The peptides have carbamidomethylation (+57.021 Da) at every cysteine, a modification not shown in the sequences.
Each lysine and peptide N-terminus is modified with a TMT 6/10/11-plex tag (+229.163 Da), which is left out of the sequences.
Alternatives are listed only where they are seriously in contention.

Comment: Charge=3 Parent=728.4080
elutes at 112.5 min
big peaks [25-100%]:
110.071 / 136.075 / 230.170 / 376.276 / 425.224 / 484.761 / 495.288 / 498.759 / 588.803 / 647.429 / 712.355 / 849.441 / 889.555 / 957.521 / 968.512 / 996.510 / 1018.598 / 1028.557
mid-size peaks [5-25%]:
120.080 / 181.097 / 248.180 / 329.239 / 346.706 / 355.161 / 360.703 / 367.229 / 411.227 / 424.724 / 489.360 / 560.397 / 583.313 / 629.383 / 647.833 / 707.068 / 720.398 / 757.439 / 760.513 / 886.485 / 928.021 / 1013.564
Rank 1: AQSLQEAAHEELSALK (prob. 99%)
Molecular formula: C89[13C]8H161N23[15N]2O31 | Calculated monoisotopic mass: 2182.1999 Da | Precursor mass error: +1.0 ppm | From protein: FYVE and coiled-coil domain containing 1 (FYCO1, A0ABI7Z9W9) | Residues: 945-960 | Residues whose order the peaks leave open: A1-L4
Explained peaks: y1 (376.276), y2 (489.360), y3 (560.397), y4 (647.429), y5 (760.513), y6 (889.555), y7 (1018.598), b4 (629.383), b5 (757.439), b6 (886.485), b7 (957.521), b8 (1028.557), b9²⁺ (583.313), b10²⁺ (647.833), b11²⁺ (712.355), H immonium (110.071), cleaved tag (230.170)

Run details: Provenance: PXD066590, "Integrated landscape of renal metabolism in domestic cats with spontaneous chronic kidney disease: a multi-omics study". The sample under study is from Felis catus. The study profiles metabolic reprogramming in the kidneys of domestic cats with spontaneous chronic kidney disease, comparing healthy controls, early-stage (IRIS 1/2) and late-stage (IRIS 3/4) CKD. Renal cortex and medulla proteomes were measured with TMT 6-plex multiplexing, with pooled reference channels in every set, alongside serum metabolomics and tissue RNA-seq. Sample details: material: kidney medulla. The peptides result from digestion with trypsin. The mass spectrometer was Orbitrap Fusion Lumos.